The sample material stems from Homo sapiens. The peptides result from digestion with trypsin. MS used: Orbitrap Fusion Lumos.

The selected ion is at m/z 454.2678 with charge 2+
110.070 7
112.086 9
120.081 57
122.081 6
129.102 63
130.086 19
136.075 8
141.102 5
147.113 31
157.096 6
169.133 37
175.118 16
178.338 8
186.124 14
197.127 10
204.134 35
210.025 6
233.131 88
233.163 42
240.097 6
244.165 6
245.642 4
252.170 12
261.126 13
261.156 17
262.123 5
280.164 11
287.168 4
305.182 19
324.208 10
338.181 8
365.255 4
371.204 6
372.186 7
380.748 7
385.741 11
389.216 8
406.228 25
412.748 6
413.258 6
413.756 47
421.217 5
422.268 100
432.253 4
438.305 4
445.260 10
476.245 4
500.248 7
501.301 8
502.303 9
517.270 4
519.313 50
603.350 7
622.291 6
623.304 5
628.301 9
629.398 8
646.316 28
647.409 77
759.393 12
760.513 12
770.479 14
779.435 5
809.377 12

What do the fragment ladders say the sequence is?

The precursor at m/z 454.2678 with charge 2+ has a neutral mass of 906.521 Da.

y series, read from the C-terminus, starting from water plus a proton (19.018):
y1 147.113: +128.095 = K
y2 204.134: +57.021 = G
y3 305.182: +101.048 = T
y4 406.228: +101.046 = T
y5 519.313: +113.085 = L/I
y6 647.409: +128.096 = K
The gap from the last y ion to the whole peptide (MH+) is 260.12, which corresponds to a gap (could be L/I + M(+15.99), or P + Y, in either order)

Beginning at a proton (1.007), read the b ions from the N-terminus:
b2 261.126: +260.119 = a gap (could be L/I + M(+15.99), or P + Y, in either order)
b3 389.216: +128.090 = K
b4 502.303: +113.087 = L/I
b5 603.350: +101.047 = T
From the last b ion to the whole peptide (MH+, less water): 286.17 = residues not identified by this step

Reading, N- to C-terminus: [260.119]KLTTGK (unresolved stretches are given as masses). Leu and Ile weigh the same, so both are written L.

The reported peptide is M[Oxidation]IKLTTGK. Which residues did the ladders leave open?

The gap of 260.119 is M[Oxidation]I, calculated 260.119.
Peptide mass: 906.521 Da (calculated).

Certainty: 99%
Annotated peaks: y1-18 129.102 | y1-17 130.086 | y1 147.113 | y2-18 186.124 | b2-64 197.127 | y2 204.134 | a2 233.131 | b2 261.126 | y3-18 287.168 | y3 305.182 | y6^2 324.208 | y7^2 380.748 | b3 389.216 | y4 406.228 | precursor-64^2 422.268 | b4-64 438.305 | precursor-18^2 445.260 | y5-18 501.301 | b4 502.303 | y5 519.313 | b5 603.350 | y6-18 629.398 | y6 647.409